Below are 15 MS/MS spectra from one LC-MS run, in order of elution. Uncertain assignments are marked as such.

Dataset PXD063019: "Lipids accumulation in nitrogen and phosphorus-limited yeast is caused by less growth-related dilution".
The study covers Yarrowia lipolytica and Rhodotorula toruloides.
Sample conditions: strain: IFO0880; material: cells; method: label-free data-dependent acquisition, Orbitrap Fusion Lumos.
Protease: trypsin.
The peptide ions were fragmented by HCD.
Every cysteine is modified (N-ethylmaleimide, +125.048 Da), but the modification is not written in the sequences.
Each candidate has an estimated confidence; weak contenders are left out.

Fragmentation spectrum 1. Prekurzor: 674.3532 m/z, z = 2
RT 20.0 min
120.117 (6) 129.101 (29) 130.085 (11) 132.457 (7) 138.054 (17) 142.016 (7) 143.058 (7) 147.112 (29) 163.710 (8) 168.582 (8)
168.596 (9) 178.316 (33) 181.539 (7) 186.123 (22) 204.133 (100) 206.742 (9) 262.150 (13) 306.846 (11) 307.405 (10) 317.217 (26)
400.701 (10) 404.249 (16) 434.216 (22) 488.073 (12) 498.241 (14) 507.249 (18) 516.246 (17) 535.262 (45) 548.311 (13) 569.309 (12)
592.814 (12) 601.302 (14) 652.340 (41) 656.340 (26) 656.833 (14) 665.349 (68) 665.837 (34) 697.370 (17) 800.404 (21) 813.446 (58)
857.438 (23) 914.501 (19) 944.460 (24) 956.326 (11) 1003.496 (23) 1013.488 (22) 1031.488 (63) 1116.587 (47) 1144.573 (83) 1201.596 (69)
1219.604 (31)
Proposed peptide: YNRTPPAGSSLGK
Reliability: firm, 99%
Formula: C58H94N18O19
Calculated mass: 1346.6943 Da
Residues whose order the peaks leave open: N2-R3, P5-A7
Matched peaks:
147.11	y1
204.13	y2
317.22	y3
404.25	y4
548.31	y6
813.45	y9
914.50	y10
592.81	y12²⁺
434.22	b3
535.26	b4
800.40	b7
400.70	b7²⁺
857.44	b8
944.46	b9
1031.49	b10
516.25	b10²⁺
1144.57	b11
1201.60	b12
601.30	b12²⁺
129.10	y1-H2O
130.09	y1-NH3
186.12	y2-H2O
1013.49	b10-H2O
507.25	b10-H2O²⁺
1003.50	a10
665.35	parent-H2O²⁺
665.84	parent-NH3²⁺

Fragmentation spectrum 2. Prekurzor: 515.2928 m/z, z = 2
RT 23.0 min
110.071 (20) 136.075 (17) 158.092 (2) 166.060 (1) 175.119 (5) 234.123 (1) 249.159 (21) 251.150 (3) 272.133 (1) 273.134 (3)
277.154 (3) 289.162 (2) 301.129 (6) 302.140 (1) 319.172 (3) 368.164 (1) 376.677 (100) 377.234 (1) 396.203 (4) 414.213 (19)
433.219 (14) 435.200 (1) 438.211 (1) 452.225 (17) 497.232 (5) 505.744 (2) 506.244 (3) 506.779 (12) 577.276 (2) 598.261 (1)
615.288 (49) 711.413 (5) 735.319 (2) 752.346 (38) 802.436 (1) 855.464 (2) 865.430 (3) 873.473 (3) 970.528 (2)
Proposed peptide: RALLGAESGR
Reliability: good, 85%
Formula: C42H76N16O14
Calculated mass: 1028.5727 Da
Residues whose order the peaks leave open: L3-E7, S8-G9
Matched peaks:
175.12	y1
319.17	y3
802.44	y8
873.47	y9
711.41	b7
855.46	b9
158.09	y1-NH3
302.14	y3-NH3
506.78	parent-NH3²⁺
Probably mixed in: YLHYYNR (2+, m/z 514.75): b2 277.15, y2 289.16, b3 414.21, y3 452.23, b4 577.28, y4 615.29, y5 752.35, y6 865.43

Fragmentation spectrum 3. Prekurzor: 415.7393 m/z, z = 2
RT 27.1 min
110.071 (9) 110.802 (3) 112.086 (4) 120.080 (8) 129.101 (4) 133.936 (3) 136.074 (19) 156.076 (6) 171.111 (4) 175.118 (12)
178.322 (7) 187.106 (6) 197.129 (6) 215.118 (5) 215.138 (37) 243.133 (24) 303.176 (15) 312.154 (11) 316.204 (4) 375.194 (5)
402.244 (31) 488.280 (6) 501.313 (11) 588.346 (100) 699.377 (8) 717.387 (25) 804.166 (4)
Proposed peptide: LESVVAGR
Reliability: firm, 98%
Formula: C35H63N11O12
Calculated mass: 829.4658 Da
Residues whose order the peaks leave open: A6-G7
Matched peaks:
175.12	y1
303.18	y3
402.24	y4
501.31	y5
588.35	y6
717.39	y7
243.13	b2
699.38	y7-H2O
312.15	b3-H2O
215.14	a2
171.11	internal-VA
187.11	internal-SV
112.09	imm. R-NH3

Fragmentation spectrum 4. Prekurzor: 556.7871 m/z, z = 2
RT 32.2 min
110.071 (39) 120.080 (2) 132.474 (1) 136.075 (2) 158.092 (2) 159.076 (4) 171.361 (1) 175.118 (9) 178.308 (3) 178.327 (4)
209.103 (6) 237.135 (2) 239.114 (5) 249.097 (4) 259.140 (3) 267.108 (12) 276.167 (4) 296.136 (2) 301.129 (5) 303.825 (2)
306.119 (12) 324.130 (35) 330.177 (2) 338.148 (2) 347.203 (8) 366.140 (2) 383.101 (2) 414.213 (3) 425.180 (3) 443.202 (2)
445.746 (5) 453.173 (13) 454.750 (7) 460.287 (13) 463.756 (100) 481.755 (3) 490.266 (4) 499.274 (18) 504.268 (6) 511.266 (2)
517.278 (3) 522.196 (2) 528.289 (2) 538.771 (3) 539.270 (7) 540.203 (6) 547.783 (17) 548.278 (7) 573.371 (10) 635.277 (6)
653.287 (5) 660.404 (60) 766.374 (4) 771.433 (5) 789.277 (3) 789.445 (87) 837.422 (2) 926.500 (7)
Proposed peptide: no peptide assigned

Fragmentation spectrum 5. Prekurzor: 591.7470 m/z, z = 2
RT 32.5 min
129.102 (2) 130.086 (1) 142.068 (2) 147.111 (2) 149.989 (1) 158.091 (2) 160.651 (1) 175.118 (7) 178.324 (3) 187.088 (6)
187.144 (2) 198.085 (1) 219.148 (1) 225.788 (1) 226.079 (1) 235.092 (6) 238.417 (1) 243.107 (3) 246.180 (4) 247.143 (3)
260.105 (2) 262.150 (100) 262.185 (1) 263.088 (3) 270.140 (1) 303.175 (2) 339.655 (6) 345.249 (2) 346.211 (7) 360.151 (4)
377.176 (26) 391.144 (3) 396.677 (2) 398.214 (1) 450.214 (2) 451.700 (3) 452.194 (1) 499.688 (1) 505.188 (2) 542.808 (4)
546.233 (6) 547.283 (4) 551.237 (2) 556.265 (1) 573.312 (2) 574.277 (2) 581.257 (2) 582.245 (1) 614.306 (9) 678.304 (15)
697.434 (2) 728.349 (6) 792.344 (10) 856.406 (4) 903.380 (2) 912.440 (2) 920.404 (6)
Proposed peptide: MMQNPMM(+15.99)QR
Reliability: fair, 80%
Also possible: MMQNPM(+15.99)MQR - speculative, 20%
The doubt is over which residue is modified.
Protein: BY PROTMAP: gi|472581914|gb|EMS19622.1| tetratricopeptide repeat containing protein [Rhodosporidium toruloides NP11] gi|647394959|emb|CDR36195.1| RHTO0S01e16336g1_1 [Rhodosporidium toruloides] (FGENESH: predicted gene_1.747, A0A0K3CCJ5)
Organism: Rhodotorula toruloides
Matched peaks (first sequence):
175.12	y1
303.18	y2
450.21	y3
581.26	y4
678.30	y5
339.66	y5²⁺
792.34	y6
396.68	y6²⁺
920.40	y7
263.09	b2
391.14	b3
505.19	b4
158.09	y1-NH3
614.31	y5-CH4SO
728.35	y6-CH4SO
856.41	y7-CH4SO
903.38	y7-NH3
452.19	y7-NH3²⁺
235.09	a2

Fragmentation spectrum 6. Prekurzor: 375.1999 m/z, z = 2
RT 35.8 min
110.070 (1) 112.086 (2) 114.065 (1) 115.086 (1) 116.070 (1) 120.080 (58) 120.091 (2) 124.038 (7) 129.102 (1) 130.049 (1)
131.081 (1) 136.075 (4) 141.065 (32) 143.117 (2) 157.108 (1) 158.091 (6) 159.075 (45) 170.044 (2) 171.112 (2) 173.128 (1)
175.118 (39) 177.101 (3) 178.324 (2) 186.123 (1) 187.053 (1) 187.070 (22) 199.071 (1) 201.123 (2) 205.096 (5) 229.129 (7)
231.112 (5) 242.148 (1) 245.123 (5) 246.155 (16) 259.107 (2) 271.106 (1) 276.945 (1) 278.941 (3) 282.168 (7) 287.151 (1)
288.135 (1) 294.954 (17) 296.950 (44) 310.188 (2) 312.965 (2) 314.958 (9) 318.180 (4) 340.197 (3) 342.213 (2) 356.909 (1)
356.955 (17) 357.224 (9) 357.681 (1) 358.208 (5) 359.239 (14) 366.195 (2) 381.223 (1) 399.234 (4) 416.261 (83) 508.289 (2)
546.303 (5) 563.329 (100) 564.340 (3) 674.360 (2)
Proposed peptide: GEFGLAR
Reliability: good, 85%
Formula: C33H52N10O10
Calculated mass: 748.3868 Da
Residues whose order the peaks leave open: G1-E2
Matched peaks:
175.12	y1
246.16	y2
359.24	y3
416.26	y4
563.33	y5
282.17	y5²⁺
187.07	b2
157.11	y1-H2O
158.09	y1-NH3
229.13	y2-NH3
342.21	y3-NH3
399.23	y4-NH3
546.30	y5-NH3
674.36	y6-H2O
159.08	a2
366.20	parent-H2O²⁺
143.12	internal-GL-CO
171.11	internal-GL
177.10	internal-FG-CO
205.10	internal-FG
242.15	internal-GLA
318.18	internal-FGL
112.09	imm. R-NH3
120.08	imm. F

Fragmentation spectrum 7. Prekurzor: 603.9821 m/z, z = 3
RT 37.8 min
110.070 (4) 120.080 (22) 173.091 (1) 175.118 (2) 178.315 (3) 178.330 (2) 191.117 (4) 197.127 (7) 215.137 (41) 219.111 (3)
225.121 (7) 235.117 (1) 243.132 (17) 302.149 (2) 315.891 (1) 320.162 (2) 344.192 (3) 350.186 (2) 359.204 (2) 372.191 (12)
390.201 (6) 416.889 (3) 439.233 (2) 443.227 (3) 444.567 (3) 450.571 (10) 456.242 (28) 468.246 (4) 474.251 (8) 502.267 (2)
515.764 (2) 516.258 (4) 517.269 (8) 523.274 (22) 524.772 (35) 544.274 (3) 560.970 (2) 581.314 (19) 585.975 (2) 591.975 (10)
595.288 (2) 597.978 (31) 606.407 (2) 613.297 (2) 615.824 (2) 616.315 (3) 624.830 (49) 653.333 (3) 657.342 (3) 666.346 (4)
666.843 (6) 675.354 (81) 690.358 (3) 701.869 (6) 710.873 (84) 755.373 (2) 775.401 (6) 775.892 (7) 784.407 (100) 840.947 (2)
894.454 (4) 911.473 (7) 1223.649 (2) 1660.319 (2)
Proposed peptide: ELFATSIHPANNRPSR
Reliability: firm, 99%
Formula: C78H124N26O24
Calculated mass: 1808.9282 Da
Residues whose order the peaks leave open: P9-R13, P14-S15
Matched peaks:
175.12	y1
359.20	y3
911.47	y8
456.24	y8²⁺
524.77	y9²⁺
581.31	y10²⁺
624.83	y11²⁺
675.35	y12²⁺
710.87	y13²⁺
474.25	y13³⁺
784.41	y14²⁺
523.27	y14³⁺
840.95	y15²⁺
560.97	y15³⁺
243.13	b2
390.20	b3
894.45	y8-NH3
515.76	y9-H2O²⁺
516.26	y9-NH3²⁺
615.82	y11-H2O²⁺
616.32	y11-NH3²⁺
666.35	y12-H2O²⁺
666.84	y12-NH3²⁺
701.87	y13-H2O²⁺
775.40	y14-H2O²⁺
775.89	y14-NH3²⁺
225.12	b2-H2O
372.19	b3-H2O
443.23	b4-H2O
544.27	b5-H2O
215.14	a2
597.98	parent-H2O³⁺
173.09	internal-AT
191.12	internal-FA-CO
219.11	internal-FA
235.12	internal-HP
302.15	internal-FAT-H2O
320.16	internal-FAT
110.07	imm. H
120.08	imm. F

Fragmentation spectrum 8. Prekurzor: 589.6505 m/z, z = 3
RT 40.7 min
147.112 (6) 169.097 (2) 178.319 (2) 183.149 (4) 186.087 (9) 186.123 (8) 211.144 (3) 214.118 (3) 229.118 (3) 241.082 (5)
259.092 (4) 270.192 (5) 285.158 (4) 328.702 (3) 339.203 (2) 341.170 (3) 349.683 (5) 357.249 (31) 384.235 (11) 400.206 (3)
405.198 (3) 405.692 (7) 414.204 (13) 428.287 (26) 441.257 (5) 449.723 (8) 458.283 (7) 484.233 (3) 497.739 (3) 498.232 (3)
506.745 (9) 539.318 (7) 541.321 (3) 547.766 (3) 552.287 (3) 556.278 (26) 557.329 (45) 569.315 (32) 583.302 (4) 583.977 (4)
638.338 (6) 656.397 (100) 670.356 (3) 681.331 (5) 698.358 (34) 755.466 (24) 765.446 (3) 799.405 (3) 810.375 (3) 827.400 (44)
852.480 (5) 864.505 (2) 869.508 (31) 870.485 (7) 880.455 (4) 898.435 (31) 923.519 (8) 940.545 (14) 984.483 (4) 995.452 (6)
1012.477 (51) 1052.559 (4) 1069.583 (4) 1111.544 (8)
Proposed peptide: RLNGQEEANVVEAPIK
Reliability: firm, 99%
Formula: C75H127N23O26
Calculated mass: 1765.9323 Da
Residues whose order the peaks leave open: R1-L2, P14-I15
Matched peaks:
147.11	y1
357.25	y3
428.29	y4
557.33	y5
656.40	y6
328.70	y6²⁺
755.47	y7
869.51	y8
940.55	y9
1069.58	y10
270.19	b2
384.24	b3
441.26	b4
569.32	b5
285.16	b5²⁺
698.36	b6
349.68	b6²⁺
827.40	b7
414.20	b7²⁺
898.44	b8
449.72	b8²⁺
1012.48	b9
506.75	b9²⁺
1111.54	b10
556.28	b10²⁺
539.32	y5-H2O
852.48	y8-NH3
923.52	y9-NH3
1052.56	y10-NH3
552.29	b5-NH3
681.33	b6-NH3
341.17	b6-NH3²⁺
810.38	b7-NH3
405.20	b7-H2O²⁺
405.69	b7-NH3²⁺
995.45	b9-NH3
497.74	b9-H2O²⁺
498.23	b9-NH3²⁺
547.77	b10-NH3²⁺
541.32	a5
799.41	a7
984.48	a9
583.98	parent-NH3³⁺
169.10	internal-AP
183.15	internal-PI-CO
186.09	internal-GQ
186.12	internal-NV-CO
211.14	internal-PI
214.12	internal-NV
229.12	internal-VE
241.08	internal-EE-H2O
259.09	internal-EE

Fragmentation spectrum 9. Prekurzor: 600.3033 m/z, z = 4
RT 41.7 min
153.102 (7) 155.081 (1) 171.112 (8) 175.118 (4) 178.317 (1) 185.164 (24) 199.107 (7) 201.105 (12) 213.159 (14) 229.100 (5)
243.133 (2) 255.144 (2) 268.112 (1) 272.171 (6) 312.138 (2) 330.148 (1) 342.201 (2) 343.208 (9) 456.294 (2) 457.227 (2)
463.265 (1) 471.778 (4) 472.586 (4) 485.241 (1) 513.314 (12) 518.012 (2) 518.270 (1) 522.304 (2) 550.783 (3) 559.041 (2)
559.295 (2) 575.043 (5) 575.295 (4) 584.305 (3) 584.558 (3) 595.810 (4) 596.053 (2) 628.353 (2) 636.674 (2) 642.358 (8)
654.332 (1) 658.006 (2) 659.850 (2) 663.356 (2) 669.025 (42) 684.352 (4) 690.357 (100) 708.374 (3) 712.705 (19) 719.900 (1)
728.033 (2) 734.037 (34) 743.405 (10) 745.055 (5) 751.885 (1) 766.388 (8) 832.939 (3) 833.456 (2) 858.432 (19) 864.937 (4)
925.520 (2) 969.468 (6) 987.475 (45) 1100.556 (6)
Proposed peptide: TPMPSRPESPGAM(+15.99)TPSINSLRR
Reliability: firm, 99%
Formula: C99H168N32O33S2
Calculated mass: 2397.1893 Da
Residues whose order the peaks leave open: S5-R6, P7-E8, G11-M13, P15-R21
Matched peaks:
175.12	y1
471.78	y8²⁺
522.30	y9²⁺
659.85	y12²⁺
708.37	y13²⁺
472.59	y13³⁺
751.89	y14²⁺
864.94	y16²⁺
658.01	y18³⁺
690.36	y19³⁺
1100.56	y20²⁺
734.04	y20³⁺
550.78	y20⁴⁺
766.39	y21³⁺
575.04	y21⁴⁺
199.11	b2
330.15	b3
628.35	y5-NH3
925.52	y8-NH3
463.27	y8-NH3²⁺
832.94	y16-CH4SO²⁺
312.14	b3-H2O
171.11	a2
584.31	parent-CH4SO⁴⁺
596.05	parent-NH3⁴⁺
155.08	internal-PG
201.11	internal-PM-CO
229.10	internal-PM
575.30	y21⁴⁺+i
584.56	parent-CH4SO⁴⁺+i
Probably mixed in: VLEDTEGLAPR (2+, m/z 600.32): b2 213.16, y2 272.17, b3 342.20, y3 343.21, y4 456.29, b4 457.23, y5 513.31, y6 642.36, y7 743.41, y8 858.43, y9 987.48

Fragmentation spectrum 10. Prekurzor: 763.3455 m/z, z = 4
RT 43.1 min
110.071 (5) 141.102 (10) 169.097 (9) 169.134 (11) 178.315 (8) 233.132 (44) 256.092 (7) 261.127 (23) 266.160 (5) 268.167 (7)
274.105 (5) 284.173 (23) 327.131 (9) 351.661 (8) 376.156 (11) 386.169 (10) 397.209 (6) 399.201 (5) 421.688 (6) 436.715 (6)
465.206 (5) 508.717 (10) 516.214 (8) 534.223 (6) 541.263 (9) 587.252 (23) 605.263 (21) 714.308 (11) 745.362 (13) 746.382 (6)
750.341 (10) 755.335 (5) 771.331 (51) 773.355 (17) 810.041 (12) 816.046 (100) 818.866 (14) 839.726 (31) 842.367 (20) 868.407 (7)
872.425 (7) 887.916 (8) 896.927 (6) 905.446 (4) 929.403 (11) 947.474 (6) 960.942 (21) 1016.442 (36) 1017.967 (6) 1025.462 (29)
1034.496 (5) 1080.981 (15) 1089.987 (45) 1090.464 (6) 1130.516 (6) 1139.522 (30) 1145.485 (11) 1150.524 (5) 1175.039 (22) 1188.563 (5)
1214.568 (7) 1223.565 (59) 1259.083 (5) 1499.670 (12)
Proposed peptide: M(+15.99)LDGTAPAVEEGQVHGPSIESSAGGEEDHK
Reliability: firm, 99%
Formula: C125H196N36O51S
Calculated mass: 3049.3571 Da
Residues whose order the peaks leave open: M1-L2, G4-T5, G12-Q13, G16-I19, G25-E27, H29-K30
Matched peaks:
284.17	y2
399.20	y3
714.31	y6
771.33	y7
386.17	y7²⁺
842.37	y8
421.69	y8²⁺
929.40	y9
465.21	y9²⁺
1016.44	y10
508.72	y10²⁺
1145.49	y11
1499.67	y15
750.34	y15²⁺
818.87	y16²⁺
868.41	y17²⁺
960.94	y19²⁺
1025.46	y20²⁺
1089.99	y21²⁺
1139.52	y22²⁺
1175.04	y23²⁺
1223.57	y24²⁺
816.05	y24³⁺
1259.08	y25²⁺
839.73	y25³⁺
261.13	b2
376.16	b3
534.22	b5
605.26	b6
773.36	b8
872.43	b9
1130.52	b11
266.16	y2-H2O
1080.98	y21-H2O²⁺
1214.57	y24-H2O²⁺
516.21	b5-H2O
541.26	b6-CH4SO
587.25	b6-H2O
755.34	b8-H2O
887.92	b18-H2O²⁺
233.13	a2
745.36	a8
141.10	internal-AP-CO
169.10	internal-AP
256.09	internal-DGT-H2O
268.17	internal-PAV
274.11	internal-DGT
397.21	internal-PAVE
110.07	imm. H

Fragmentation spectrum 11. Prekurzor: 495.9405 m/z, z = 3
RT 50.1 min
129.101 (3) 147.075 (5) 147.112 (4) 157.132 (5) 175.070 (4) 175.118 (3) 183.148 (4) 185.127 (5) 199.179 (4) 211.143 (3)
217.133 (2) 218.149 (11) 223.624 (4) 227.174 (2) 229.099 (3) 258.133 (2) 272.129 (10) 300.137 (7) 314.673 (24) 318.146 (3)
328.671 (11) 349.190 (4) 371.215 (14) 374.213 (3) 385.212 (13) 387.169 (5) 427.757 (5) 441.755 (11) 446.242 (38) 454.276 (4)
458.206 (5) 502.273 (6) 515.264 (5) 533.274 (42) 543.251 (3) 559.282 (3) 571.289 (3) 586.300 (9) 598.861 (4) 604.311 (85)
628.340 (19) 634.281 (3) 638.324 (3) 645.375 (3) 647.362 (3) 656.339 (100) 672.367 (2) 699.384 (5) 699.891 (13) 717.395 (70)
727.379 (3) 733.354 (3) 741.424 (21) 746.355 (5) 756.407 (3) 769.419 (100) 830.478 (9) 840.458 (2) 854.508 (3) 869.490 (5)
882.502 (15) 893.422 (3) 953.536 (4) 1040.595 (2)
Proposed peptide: unidentified

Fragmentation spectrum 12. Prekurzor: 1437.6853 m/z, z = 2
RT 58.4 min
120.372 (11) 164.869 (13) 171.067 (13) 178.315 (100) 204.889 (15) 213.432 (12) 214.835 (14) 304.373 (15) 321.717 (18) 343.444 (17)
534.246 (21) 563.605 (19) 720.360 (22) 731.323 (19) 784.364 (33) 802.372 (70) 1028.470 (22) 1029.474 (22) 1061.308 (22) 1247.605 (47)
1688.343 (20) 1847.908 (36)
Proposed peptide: AGSPAFEAAPEPATQTTPSTEISVETER
Reliability: tentative, 60%
Matched peaks:
534.25	y4
720.36	y6
1247.61	y11
731.32	b8
802.37	b9
1028.47	b11
784.36	b9-H2O
1029.47	b11+i

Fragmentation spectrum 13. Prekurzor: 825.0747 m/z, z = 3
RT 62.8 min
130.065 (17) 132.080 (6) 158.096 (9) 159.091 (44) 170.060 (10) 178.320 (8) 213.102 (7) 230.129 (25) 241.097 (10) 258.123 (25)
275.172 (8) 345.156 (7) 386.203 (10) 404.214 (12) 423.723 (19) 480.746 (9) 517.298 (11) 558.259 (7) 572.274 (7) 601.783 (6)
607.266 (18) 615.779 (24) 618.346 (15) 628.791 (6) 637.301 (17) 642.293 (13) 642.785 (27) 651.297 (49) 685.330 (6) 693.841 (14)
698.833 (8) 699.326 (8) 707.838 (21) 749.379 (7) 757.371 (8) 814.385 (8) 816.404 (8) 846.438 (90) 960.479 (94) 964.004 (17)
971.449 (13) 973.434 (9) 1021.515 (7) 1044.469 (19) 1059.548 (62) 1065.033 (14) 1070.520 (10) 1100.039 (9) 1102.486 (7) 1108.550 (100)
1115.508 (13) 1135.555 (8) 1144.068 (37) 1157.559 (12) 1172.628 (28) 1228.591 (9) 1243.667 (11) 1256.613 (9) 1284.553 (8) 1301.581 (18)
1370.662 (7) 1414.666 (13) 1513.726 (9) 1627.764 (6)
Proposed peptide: WASSDLRDGNQALVNPMTIEQK
Reliability: firm, 99%
Formula: C105H169N31O36S
Calculated mass: 2472.2067 Da
Residues whose order the peaks leave open: L6-R7, D8-N10, Q21-K22
Matched peaks:
275.17	y2
404.21	y3
517.30	y4
618.35	y5
749.38	y6
846.44	y7
423.72	y7²⁺
960.48	y8
480.75	y8²⁺
1059.55	y9
1172.63	y10
1243.67	y11
964.00	y17²⁺
1021.52	y18²⁺
1065.03	y19²⁺
1108.55	y20²⁺
1144.07	y21²⁺
258.12	b2
345.16	b3
816.40	b7
1102.49	b10
615.78	b11²⁺
1301.58	b12
651.30	b12²⁺
1414.67	b13
707.84	b13²⁺
1513.73	b14
757.37	b14²⁺
1627.76	b15
814.39	b15²⁺
1100.04	b20²⁺
386.20	y3-H2O
1135.56	y21-NH3²⁺
642.29	b6-H2O
607.27	b11-NH3²⁺
1284.55	b12-NH3
642.79	b12-NH3²⁺
698.83	b13-H2O²⁺
699.33	b13-NH3²⁺
230.13	a2
572.27	internal-PMTIE
159.09	imm. W

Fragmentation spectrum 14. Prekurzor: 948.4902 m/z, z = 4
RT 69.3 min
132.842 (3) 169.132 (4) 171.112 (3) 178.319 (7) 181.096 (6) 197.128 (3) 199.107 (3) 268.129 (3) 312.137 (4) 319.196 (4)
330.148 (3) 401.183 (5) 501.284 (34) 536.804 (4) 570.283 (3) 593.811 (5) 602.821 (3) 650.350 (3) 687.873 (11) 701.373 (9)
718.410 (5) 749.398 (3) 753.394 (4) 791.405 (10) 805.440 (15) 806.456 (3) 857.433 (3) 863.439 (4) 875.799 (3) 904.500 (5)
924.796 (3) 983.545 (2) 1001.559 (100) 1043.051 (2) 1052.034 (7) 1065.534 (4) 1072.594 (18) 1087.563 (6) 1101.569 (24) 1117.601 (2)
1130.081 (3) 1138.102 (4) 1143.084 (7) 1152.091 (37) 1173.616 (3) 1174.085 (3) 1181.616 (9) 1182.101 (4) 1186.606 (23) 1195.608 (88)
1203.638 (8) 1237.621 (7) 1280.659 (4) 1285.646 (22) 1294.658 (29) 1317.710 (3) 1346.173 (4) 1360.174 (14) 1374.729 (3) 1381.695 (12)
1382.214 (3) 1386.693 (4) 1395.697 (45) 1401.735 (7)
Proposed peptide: FSVSATRPSLASIGMPTRENVTSPTMAPVSSQALATK
Reliability: good, 90%
Formula: C162H272N46O54S2
Calculated mass: 3789.9393 Da
Residues whose order the peaks leave open: F1-R7, P8-A11, P16-N20, P24-T25, S31-L34, A35-K37
Matched peaks:
319.20	y3
718.41	y7
805.44	y8
904.50	y9
1001.56	y10
501.28	y10²⁺
1072.59	y11
536.80	y11²⁺
1203.64	y12
1401.74	y14
701.37	y14²⁺
1237.62	y24²⁺
749.40	b7
1117.60	b11
602.82	b12²⁺
1317.71	b13
1374.73	b14
687.87	b14²⁺
753.39	b15²⁺
1052.03	b20²⁺
1101.57	b21²⁺
1152.09	b22²⁺
1195.61	b23²⁺
1294.66	b25²⁺
863.44	b25³⁺
1360.17	b26²⁺
1395.70	b27²⁺
983.55	y10-H2O
1186.61	b12-H2O
593.81	b12-H2O²⁺
650.35	b13-H2O²⁺
1143.08	b22-H2O²⁺
1285.65	b25-H2O²⁺
1386.69	b27-H2O²⁺
169.13	internal-PV-CO
171.11	internal-IG
181.10	internal-PT-H2O
197.13	internal-PV
199.11	internal-PT
312.14	internal-MPT-H2O
330.15	internal-MPT
401.18	internal-PTMA
570.28	internal-PVSSQA

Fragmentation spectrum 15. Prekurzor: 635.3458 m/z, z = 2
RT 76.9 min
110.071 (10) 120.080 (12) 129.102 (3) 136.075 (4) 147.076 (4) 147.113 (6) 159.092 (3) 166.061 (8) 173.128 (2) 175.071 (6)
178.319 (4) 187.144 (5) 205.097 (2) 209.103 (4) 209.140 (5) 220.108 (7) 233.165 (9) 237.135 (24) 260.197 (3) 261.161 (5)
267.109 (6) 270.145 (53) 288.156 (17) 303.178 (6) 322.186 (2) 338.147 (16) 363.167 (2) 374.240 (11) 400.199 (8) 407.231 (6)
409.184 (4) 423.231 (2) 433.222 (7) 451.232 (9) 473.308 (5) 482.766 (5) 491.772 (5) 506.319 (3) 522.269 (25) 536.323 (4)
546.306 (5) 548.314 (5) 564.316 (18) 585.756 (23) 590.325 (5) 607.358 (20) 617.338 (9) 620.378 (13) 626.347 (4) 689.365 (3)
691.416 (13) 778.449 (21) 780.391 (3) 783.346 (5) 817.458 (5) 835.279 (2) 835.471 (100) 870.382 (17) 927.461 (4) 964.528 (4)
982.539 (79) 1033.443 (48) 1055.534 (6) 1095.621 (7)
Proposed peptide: SSLFGSAFVNLK
Reliability: firm, 99%
Formula: C59H92N14O17
Calculated mass: 1268.6765 Da
Residues whose order the peaks leave open: none
Matched peaks:
147.11	y1
260.20	y2
374.24	y3
473.31	y4
620.38	y5
691.42	y6
778.45	y7
835.47	y8
982.54	y9
491.77	y9²⁺
1095.62	y10
548.31	y10²⁺
175.07	b2
288.16	b3
129.10	y1-H2O
817.46	y8-H2O
964.53	y9-H2O
482.77	y9-H2O²⁺
270.15	b3-H2O
147.08	a2
626.35	parent-H2O²⁺
205.10	internal-FG
233.17	internal-LF-CO
261.16	internal-LF
363.17	internal-FGSA
120.08	imm. F
Probably mixed in: VHYSSMFDAGR (2+, m/z 635.29): b2 237.14, y3 303.18, b3 400.20, y7 783.35, y8 870.38, y9 1033.44